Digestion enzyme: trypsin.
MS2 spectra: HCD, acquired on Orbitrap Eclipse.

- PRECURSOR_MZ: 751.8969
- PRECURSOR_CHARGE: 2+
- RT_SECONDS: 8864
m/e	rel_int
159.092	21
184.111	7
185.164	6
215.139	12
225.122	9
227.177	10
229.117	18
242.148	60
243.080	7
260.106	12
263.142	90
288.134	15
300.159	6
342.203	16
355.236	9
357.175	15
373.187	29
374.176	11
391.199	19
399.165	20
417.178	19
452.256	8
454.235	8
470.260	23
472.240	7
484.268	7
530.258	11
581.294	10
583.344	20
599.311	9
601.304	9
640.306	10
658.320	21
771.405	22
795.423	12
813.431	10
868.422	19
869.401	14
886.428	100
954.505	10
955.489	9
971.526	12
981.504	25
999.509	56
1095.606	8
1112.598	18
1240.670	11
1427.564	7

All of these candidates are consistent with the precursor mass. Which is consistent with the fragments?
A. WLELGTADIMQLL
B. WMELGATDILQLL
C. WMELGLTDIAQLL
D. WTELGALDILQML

WTELGALDILQML, labeled D.

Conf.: 99%
Peak annotations: y2 +ML at 263.14, y3 +Q at 391.20, b2 +WT at 288.13, b3 +E at 417.18, b4 +L at 530.26, b6 +GA at 658.32, b7 +L at 771.41, b8 +D at 886.43, b9 +I at 999.51, b10 +L at 1112.60, b11 +Q at 1240.67, y3-NH3 at 374.18, b3-H2O at 399.17, b6-H2O at 640.31, b8-H2O at 868.42, b9-H2O at 981.50, a9 at 971.53, int IL at 227.18, int LD at 229.12, int LQ at 242.15, int QM at 260.11, int LDI at 342.20, int ILQ at 355.24, int GALD at 357.18, int DILQ at 470.26, imm. W at 159.09